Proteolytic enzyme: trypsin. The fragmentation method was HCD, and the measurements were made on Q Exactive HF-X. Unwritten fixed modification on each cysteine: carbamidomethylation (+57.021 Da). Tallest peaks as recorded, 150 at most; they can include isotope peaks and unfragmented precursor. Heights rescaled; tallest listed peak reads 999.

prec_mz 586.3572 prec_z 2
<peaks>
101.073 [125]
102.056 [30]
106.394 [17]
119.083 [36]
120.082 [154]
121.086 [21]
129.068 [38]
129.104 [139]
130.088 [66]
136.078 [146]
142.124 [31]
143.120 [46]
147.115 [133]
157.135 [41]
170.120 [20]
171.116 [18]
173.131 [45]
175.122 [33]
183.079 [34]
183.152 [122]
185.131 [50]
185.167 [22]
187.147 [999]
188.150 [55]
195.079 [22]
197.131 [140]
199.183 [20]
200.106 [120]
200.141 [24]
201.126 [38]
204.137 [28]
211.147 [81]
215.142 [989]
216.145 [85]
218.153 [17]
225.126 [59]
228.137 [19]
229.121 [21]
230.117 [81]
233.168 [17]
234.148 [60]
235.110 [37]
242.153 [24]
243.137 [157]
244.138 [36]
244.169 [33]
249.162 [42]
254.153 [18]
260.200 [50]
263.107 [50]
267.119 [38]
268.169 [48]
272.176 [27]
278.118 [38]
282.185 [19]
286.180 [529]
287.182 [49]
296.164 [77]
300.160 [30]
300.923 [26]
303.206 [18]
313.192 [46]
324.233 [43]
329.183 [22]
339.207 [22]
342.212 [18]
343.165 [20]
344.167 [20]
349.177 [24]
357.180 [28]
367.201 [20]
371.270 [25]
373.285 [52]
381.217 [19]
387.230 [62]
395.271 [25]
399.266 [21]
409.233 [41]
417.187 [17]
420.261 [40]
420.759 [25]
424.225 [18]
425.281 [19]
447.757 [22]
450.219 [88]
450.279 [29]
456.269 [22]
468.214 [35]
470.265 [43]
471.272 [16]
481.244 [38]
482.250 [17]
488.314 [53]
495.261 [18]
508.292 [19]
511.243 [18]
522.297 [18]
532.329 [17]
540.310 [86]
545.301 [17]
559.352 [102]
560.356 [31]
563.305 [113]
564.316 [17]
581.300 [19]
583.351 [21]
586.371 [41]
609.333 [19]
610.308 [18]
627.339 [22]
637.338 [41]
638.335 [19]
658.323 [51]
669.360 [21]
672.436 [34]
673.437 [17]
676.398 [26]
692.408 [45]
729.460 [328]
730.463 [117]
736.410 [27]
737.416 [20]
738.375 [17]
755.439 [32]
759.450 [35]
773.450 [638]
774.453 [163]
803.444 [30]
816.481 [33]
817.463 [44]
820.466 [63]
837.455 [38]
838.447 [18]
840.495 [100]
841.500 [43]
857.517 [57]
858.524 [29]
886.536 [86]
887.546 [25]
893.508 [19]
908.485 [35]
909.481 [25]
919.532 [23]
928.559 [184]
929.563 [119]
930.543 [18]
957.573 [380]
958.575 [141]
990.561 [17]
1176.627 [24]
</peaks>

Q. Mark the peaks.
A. 147.12 = y1 +K; 234.15 = y2 +S; 349.18 = y3 +D; 563.31 = y5 +LT; 676.40 = y6 +I; 773.45 = y7 +P; 387.23 = y7²⁺; 886.54 = y8 +L; 957.57 = y9 +A; 215.14 = b2 +TI; 286.18 = b3 +A; 399.27 = b4 +L; 129.10 = y1-H2O; 130.09 = y1-NH3; 545.30 = y5-H2O; 755.44 = y7-H2O; 197.13 = b2-H2O; 268.17 = b3-H2O; 187.15 = a2; 371.27 = a4; 157.14 = int. IA-CO; 183.15 = int. LP-CO; 185.13 = int. IA; 211.15 = int. LP; 282.19 = int. ALP; 324.23 = int. LPI; 395.27 = int. IALP; 425.28 = int. PILT; 540.31 = int. PILTD; 627.34 = int. PILTDS; 188.15 = a2+i; 216.15 = b2+i; 287.18 = b3+i; 774.45 = y7+i; 887.55 = y8+i; 958.58 = y9+i

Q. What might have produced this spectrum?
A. TIALPILTDSK (confidence 0.99)

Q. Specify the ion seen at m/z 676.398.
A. The peak at m/z 676.398 is y6: the last 6 residues (ILTDSK), charge 1+.

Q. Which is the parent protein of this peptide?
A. Cation:proton antiporter (RAK27_03795, A0AAW9JQL1, Carnobacterium maltaromaticum), residues 416 to 426.

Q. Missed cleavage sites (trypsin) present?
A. It has none.